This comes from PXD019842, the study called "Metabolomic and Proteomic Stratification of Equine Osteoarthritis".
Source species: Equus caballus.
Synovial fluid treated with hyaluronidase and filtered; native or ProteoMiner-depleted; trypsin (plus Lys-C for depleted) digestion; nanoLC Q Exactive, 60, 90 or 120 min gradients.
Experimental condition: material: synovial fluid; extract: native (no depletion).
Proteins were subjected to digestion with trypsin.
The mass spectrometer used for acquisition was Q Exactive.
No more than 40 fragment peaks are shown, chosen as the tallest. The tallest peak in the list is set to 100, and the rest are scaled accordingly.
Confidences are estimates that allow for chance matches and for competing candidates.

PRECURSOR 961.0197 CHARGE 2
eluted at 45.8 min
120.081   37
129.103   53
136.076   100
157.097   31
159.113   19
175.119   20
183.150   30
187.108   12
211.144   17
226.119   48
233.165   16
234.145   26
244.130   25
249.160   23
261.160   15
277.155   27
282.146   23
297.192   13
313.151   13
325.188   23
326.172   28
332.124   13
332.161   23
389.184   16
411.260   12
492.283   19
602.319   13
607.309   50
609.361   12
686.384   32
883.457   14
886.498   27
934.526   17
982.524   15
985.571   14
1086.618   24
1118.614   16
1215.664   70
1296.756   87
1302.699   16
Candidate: GVSVYLSPPSPLDLYVSK
Chance of being right: 90%
Could also be: none
Modified residues: none
Chemical formula: C90H141N19O27
Theoretical neutral mass: 1920.0244 Da
Mass error: +0.2 ppm
Backbone bonds with an ion: 8 of 17
Protein: Immunoglobulin heavy constant epsilon (IGHE, A0A9L0S2W4)
Residues: 221-238
Taxon: Equus caballus
Interpreted peaks:
ion	m/z
a2	129.103
Imm-Y	136.076
b2	157.097
internal-VS-CO	159.113
internal-PL-CO	183.150
internal-VS	187.108
internal-PL	211.144
b3-H2O	226.119
y2	234.145
b3	244.130
internal-YL-CO	249.160
internal-YL	277.155
internal-SPP	282.146
b4-H2O	325.188
internal-PLD	326.172
internal-PPSPL	492.283
internal-PLDLY	602.319
internal-PPSPLD	607.309
y5	609.361
y8	934.526
y10	1118.614
y11	1215.664
y12	1302.699
Looks chimeric with: LFDSYPITVTVPEVVSR, charge 2, m/z 961.52; its peaks: y1 175.119, b2 261.160, y6 686.384, y8 886.498, y9 985.571, y10 1086.618, y12 1296.756